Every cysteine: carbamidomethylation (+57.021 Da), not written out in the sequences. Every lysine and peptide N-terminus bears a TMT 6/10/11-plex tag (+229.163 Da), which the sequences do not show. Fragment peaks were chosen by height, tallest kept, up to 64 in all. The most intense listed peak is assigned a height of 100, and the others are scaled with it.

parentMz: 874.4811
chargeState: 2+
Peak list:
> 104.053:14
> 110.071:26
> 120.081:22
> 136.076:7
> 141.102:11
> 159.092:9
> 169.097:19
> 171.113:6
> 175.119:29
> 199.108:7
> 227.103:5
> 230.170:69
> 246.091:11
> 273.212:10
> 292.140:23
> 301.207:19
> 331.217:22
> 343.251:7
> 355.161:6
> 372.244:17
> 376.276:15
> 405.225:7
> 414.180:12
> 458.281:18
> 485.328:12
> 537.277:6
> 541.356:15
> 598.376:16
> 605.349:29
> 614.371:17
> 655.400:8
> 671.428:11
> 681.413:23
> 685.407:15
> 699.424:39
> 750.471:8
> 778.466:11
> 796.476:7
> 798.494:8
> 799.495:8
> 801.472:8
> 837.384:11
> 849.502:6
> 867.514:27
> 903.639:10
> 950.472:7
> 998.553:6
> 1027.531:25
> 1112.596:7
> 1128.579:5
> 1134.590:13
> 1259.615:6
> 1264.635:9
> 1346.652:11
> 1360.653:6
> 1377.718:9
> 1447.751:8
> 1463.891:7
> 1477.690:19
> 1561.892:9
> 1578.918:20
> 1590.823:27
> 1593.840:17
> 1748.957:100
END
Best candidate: AALEALLGGGEQAYR (prob. 99%)
Modified residues: only the fixed ones; Molecular formula: C74[13C]4H127N20[15N]O24; Monoisotopic mass: 1746.9467 Da; Precursor mass error: +0.5 ppm; Intensity explained: 26%; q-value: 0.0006; Observed mass: 1746.948 Da; Order taken from the database: G8-E11, Q12-Y14
Fragment ions:
y1 +R: 175.119
y4 +QAY: 537.277
y8: 837.384
y9 +L: 950.472
y11 +AL: 1134.590
y14 +ALE: 1447.751
b1 +A: 301.207
b2 +A: 372.244
b3 +L: 485.328
b4 +E: 614.371
b5 +A: 685.407
b6 +L: 798.494
a1: 273.212
Y immonium: 136.076
intact tag: 230.170
b6+i: 799.495

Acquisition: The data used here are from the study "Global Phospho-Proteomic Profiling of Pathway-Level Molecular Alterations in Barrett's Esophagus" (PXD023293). The specimen is from Homo sapiens. Conditions of this sample: material: esophageal biopsy; multiplexed: Barrett's esophagus, paired adjacent normal and non-Barrett's control biopsies. The sample was digested using trypsin. Tandem mass spectra were obtained on Q Exactive HF-X. The peak lists were processed by MaxQuant, which moves fragments of known charge to their 1+ m/z.